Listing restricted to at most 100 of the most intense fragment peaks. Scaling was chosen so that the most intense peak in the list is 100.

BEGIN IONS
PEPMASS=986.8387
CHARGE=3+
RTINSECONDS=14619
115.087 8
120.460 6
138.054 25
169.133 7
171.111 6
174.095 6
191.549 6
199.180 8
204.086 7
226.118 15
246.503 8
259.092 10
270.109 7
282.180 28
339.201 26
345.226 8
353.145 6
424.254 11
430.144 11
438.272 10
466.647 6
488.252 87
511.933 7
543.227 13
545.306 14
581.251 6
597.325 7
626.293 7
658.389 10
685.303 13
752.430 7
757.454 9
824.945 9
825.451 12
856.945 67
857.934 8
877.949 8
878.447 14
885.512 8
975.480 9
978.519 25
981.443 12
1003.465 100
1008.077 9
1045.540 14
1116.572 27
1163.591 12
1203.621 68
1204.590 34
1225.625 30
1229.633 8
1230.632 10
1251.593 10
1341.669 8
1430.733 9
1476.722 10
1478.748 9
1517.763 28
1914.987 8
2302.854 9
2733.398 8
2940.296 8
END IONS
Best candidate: KEGTDSSQGIPQLVSNISAC[+57.0215]QVIAEAVR picked at isotope +1 (confidence 90%)
Mods: carbamidomethylation on C20
Molecular formula: C123H209N37O45S
Bonds covered: 12 of 27
From protein: T-complex protein 1 subunit eta (CCT7, Q99832)
Location: 10-37
Taxon: Homo sapiens
Neutral mass: 2957.494 Da (M+1 peak)
Order taken from the database: K1-I10, P11-L13, N16-I17, A24-E25, A26-R28
Peak identities:
y3	345.226
y5	545.306
y6	658.389
y7	757.454
y8	885.512
y9	1045.540
y10	1116.572
y11	1203.621
y13	1430.733
y14	1517.763
b10	1003.465
b13	1341.669
b17^2	877.949
y16-17^2	856.945
int IPQ	339.201
int PQLV	438.272
b17^2 M+1	878.447

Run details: Organism of origin: Homo sapiens. Conditions of this sample: fraction: 02. Peptides were fragmented with HCD.